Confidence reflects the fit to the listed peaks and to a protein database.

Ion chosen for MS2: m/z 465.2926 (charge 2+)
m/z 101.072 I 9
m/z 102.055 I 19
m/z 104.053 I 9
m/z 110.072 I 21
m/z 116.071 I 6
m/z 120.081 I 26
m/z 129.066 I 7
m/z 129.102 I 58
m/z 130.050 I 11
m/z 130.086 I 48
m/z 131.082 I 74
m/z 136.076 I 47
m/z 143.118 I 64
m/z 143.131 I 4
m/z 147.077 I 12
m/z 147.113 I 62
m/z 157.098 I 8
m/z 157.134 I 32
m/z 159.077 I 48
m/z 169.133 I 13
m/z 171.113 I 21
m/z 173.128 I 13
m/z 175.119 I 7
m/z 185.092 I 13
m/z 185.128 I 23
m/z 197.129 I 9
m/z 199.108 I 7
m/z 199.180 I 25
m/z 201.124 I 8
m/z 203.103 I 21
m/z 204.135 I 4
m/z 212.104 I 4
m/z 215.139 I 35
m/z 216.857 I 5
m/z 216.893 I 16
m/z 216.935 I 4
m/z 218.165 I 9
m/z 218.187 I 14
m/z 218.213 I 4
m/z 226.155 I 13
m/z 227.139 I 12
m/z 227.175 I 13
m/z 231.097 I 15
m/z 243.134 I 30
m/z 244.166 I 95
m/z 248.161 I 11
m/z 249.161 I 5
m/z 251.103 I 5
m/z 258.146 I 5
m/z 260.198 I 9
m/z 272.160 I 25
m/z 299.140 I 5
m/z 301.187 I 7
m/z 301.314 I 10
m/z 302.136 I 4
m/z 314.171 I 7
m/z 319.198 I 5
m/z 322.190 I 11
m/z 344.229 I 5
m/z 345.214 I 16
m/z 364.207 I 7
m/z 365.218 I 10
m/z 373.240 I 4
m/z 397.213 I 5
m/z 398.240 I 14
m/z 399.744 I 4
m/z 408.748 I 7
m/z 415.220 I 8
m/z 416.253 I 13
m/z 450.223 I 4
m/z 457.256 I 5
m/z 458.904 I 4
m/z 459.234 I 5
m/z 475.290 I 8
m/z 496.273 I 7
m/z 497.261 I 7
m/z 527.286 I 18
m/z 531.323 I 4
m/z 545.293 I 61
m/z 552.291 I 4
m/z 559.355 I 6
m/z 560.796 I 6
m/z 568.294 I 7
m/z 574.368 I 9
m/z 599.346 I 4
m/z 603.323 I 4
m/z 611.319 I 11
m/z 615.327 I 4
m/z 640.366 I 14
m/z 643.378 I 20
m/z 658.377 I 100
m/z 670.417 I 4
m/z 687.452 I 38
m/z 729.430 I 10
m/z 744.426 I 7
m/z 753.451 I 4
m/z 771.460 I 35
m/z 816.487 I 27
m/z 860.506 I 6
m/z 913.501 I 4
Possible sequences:
1) LELSRLAK | 0.60
2) other | 0.40
Neutral mass: 928.571 Da
Annotation:
imm E: 102.055
y1-H2O+: 129.102
y1-NH3+: 130.086
y1+: 147.113
y2-NH3+: 201.124
a2+: 215.139
b2+: 243.134
y6++: 344.229
y7-H2O++: 399.744
y7++: 408.748
y5+: 574.368
b5+: 599.346
y6-NH3+: 670.417
y6+: 687.452
y7+: 816.487

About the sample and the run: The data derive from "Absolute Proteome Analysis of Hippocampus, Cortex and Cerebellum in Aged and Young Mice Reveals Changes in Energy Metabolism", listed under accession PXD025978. The sample derives from Mus musculus. Sample conditions: strain: C57BL/10J; extract: SDS lysate, MED FASP LysC and trypsin digest. Proteolysis was carried out with trypsin. Acquired on Q Exactive HF with HCD.